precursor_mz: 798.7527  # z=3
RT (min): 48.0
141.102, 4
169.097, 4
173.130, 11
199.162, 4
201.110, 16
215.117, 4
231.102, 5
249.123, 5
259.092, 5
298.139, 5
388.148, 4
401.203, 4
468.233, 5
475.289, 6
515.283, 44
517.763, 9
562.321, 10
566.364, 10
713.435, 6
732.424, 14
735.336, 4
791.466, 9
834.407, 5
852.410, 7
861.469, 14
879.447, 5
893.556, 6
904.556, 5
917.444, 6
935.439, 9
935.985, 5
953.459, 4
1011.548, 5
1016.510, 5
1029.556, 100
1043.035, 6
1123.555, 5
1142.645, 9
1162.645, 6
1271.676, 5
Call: EEFFSLVTVAEIPAEGLSGLGTK, highly likely
Chemical formula: C109H172N24O36 | Calculated mass: 2393.2366 Da | Precursor mass error: -0.1 ppm | Explained intensity: 69% | Bond coverage: 10 of 22 | Measured neutral mass: 2393.236 Da
Fragment assignments: 141.102 = PA-CO internal; 169.097 = PA internal; 231.102 = a2; 259.092 = b2; 298.139 = PAE internal; 388.148 = b3-H2O; 401.203 = TVAE internal; 475.289 = y5; 515.283 = y11^2+; 562.321 = y6; 732.424 = y8; 735.336 = b6-H2O; 834.407 = b7-H2O; 852.410 = b7; 861.469 = y9; 935.439 = b8-H2O; 953.459 = b8; 1011.548 = y11-H2O; 1029.556 = y11; 1123.555 = b10; 1142.645 = y12; 1271.676 = y13

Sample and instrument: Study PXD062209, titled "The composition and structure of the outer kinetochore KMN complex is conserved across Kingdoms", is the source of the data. The sample derives from Arabidopsis thaliana. The peptides result from digestion with trypsin. The instrument used was Q Exactive.